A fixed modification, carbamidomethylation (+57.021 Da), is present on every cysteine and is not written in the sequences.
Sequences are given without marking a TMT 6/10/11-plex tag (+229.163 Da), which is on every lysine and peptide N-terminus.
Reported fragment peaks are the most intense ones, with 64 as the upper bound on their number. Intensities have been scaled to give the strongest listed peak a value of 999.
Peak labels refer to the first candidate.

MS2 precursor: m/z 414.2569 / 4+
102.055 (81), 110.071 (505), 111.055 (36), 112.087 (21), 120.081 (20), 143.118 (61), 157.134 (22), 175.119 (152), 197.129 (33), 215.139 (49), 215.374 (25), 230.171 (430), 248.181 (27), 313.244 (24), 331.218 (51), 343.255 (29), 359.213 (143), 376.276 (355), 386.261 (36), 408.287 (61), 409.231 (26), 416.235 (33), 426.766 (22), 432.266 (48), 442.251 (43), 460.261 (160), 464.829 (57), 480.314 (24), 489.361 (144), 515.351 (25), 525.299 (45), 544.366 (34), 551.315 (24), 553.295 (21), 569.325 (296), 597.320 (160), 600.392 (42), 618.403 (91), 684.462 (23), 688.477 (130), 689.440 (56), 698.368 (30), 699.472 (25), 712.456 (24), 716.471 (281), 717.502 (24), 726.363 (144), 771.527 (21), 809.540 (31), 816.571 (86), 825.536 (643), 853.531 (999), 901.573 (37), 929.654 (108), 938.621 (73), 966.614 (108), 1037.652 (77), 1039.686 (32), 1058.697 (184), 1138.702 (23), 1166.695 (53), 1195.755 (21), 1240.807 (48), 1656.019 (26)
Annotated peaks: y1 +R (175.12); y5²⁺ (408.29); y6²⁺ +I (464.83); b1 +E (359.21); b2 +T (460.26); b3 +H (597.32); b4 +E (726.36); y2-NH3 (515.35); y4-NH3 (699.47); y7-H2O (1039.69); b2-H2O (442.25); a1 (331.22); a2 (432.27); a3 (569.33); a4 (698.37); immonium E (102.06); immonium H (110.07); immonium R-NH3 (112.09); tag ion (230.17)
Sequence: ETHEIVALKR - 0.99
Modified residues: only the fixed ones
Chemical formula: C68[13C]8H130N18[15N]2O20
Monoisotopic mass: 1652.9979 Da
Precursor mass error: +0.3 ppm
Protein's organism: Homo sapiens
Residues the ladder does not order: V6-K9

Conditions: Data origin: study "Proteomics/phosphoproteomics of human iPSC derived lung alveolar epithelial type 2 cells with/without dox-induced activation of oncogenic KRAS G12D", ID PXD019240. Species sampled: Homo sapiens. Sample conditions: strain: iPSC line with NKX2-1 GFP and SFTPC tdTomato reporters; material: iPSC-derived alveolar epithelial type 2 cells; genotype: doxycycline-inducible KRAS G12D in AAVS1; extract: whole proteome; tmt mix: doxycycline vs vehicle. Digestion of the proteins employed trypsin. The experiment used Q Exactive HF-X as its mass spectrometer. Fragments with a clear isotope pattern were recalculated as singly charged ions.